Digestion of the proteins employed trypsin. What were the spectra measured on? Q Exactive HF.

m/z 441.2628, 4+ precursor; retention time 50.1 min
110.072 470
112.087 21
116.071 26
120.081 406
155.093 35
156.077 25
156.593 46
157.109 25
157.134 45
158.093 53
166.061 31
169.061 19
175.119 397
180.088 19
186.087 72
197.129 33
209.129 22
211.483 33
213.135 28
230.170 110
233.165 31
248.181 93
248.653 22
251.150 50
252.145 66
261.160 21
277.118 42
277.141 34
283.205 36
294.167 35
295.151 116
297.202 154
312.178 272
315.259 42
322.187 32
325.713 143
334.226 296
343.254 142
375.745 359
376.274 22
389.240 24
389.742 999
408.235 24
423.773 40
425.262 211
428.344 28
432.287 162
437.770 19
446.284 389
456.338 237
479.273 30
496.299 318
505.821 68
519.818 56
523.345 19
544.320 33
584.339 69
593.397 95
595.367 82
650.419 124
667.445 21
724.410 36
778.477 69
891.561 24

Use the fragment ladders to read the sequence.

In neutral form, the 4+ precursor at m/z 441.2628 has a mass of 1761.022 Da.

y ions, from the C-terminus, starting at water plus a proton (19.018):
y1 175.119: +156.101 = R
y2 312.178: +137.059 = H
y3 425.262: +113.084 = L/I
y4 496.299: +71.037 = A
y5 595.367: +99.068 = V
y6 724.410: +129.043 = E
Mass difference, last y ion to MH+: 1037.62 = a gap of unknown composition

b ions in order from the N-terminus, measured from a proton (1.007):
b1 343.254: +342.247 = L/I with the terminal +229.16
b2 456.338: +113.084 = L/I
b3 593.397: +137.059 = H
b4 650.419: +57.022 = G
b5 778.477: +128.058 = Q
b6 891.561: +113.084 = L/I

From b 891.561, y 724.410 and the neutral mass: 147.07 = F

The matched peptide is (tmt)-LIHGQLFEVAIHR, calculated mass 1761.025 Da. The steps do not tell L from I, so the letters chosen there are not shown by the ladders.

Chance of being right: 0.99
Fragment ions: 110.072 (Imm-H) | 112.087 (Imm-R-NH3) | 120.081 (Imm-F) | 156.593 (y2++) | 157.109 (y1-H2O) | 158.093 (y1-NH3) | 175.119 (y1) | 186.087 (GQ internal) | 213.135 (y3++) | 230.170 (whole tag) | 233.165 (LF-CO internal) | 248.653 (y4++) | 251.150 (IH internal) | 261.160 (LF internal) | 277.118 (FE internal) | 294.167 (y2-H2O) | 295.151 (y2-NH3) | 297.202 (b3++) | 312.178 (y2) | 315.259 (a1) | 322.187 (AIH internal) | 325.713 (b4++) | 343.254 (b1) | 389.742 (b5++) | 408.235 (y3-NH3) | 425.262 (y3) | 428.344 (a2) | 437.770 (b6-NH3++) | 446.284 (b6++) | 456.338 (b2) | 479.273 (y4-NH3) | 496.299 (y4) | 519.818 (b7++) | 584.339 (b8++) | 593.397 (b3) | 595.367 (y5) | 650.419 (b4) | 724.410 (y6) | 778.477 (b5) | 891.561 (b6)